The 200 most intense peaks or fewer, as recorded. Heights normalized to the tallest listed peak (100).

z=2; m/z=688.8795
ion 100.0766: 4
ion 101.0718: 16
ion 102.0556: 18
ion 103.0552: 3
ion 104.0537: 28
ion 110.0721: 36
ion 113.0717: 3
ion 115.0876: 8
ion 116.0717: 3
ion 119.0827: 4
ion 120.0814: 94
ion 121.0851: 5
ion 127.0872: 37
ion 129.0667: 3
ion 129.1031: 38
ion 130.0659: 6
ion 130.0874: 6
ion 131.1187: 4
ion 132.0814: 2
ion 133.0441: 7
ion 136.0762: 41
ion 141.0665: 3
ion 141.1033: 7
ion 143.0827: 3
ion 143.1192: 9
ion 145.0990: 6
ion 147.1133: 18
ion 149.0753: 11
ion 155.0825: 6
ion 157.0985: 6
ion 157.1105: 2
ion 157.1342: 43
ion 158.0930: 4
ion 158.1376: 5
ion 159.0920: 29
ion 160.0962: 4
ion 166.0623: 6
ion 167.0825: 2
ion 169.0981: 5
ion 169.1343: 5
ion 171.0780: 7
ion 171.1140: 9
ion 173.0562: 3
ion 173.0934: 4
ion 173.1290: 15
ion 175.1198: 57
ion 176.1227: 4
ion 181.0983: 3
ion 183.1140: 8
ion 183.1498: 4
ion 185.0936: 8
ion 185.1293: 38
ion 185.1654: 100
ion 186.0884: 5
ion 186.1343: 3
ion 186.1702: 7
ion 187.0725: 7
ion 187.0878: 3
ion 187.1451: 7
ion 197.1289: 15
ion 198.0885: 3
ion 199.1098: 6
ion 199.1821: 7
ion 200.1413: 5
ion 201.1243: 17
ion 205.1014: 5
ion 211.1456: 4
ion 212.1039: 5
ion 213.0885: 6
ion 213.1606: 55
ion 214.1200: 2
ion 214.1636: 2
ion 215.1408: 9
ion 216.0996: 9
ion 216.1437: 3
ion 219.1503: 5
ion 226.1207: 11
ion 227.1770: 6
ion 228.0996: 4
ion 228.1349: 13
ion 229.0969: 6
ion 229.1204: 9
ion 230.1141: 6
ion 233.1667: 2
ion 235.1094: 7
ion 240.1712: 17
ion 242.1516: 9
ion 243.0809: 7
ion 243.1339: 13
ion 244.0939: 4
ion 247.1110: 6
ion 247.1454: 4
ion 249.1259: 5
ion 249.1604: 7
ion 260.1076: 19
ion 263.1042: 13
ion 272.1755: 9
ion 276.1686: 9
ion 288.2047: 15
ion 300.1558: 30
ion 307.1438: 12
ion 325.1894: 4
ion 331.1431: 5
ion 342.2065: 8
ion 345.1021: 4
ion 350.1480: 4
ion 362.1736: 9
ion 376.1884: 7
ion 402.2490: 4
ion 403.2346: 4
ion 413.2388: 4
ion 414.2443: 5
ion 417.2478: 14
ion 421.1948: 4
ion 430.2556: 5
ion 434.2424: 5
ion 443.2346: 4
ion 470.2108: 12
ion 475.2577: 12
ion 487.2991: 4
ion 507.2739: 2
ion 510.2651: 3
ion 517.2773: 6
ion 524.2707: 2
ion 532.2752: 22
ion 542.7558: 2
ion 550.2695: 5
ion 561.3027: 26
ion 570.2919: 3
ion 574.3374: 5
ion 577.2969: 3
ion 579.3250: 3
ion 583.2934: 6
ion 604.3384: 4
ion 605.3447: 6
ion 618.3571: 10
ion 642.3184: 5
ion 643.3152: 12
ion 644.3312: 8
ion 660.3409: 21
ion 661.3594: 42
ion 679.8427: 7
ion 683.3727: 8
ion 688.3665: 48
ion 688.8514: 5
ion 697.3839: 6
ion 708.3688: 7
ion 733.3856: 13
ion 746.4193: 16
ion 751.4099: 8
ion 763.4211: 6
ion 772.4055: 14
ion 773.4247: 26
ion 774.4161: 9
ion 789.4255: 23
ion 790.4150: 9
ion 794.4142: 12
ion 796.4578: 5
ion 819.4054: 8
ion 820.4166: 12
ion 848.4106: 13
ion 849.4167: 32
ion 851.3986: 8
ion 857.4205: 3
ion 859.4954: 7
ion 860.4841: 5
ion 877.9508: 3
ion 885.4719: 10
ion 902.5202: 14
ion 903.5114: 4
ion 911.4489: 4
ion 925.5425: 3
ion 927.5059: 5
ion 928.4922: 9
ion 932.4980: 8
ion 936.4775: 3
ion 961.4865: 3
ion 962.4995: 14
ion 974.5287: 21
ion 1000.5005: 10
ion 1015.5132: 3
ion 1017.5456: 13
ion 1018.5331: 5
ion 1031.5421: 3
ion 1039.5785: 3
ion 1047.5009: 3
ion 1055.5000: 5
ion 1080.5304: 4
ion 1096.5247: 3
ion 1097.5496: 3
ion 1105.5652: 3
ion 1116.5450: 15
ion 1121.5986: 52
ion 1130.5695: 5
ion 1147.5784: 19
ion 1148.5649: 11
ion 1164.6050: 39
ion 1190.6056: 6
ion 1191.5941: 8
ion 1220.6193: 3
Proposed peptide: LVFDLQSK(carb)LDR (confidence 90%)
Modifications: carbamylation on K8; Calculated monoisotopic mass: 1375.7460 Da; Precursor error: -1.1 ppm; Cleavages seen: 8 of 10; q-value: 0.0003; Source protein: Chromosome partition protein MukF (mukF, A0A6S5JVX3); Taxon: Enterobacter cloacae; Observed mass: 1375.744 Da; Stretches of unproven order: L1-V2, L9-D10
Marked peaks: a(2) (185.1654), Imm-F (120.0814), y(1) (175.1198), b(2) (213.1606), y(5) (661.3594), y(9) (1164.6050), y(6) (789.4255), b(8) (974.5287), y(9)-NH3 (1147.5784), Imm-Q (101.0718), y(6)-NH3 (772.4055), y(8) (1017.5456), b(4) (475.2577), internal VFD (362.1736), a(2) 13C (186.1702), internal FDL (376.1884), y(4) (574.3374), Imm-F 13C (121.0851), y(1) 13C (176.1227), y(3) (403.2346), y(1)-NH3 (158.0930), b(2) 13C (214.1636), y(1)-H2O (157.1105)

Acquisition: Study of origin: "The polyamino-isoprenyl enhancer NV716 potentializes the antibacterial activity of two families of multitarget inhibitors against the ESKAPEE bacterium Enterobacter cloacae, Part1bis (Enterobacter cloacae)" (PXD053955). organism=Enterobacter cloacae. The digestion used trypsin. Instrument used: Q Exactive Plus. The software merged each recognised isotope cluster into one peak at charge 1.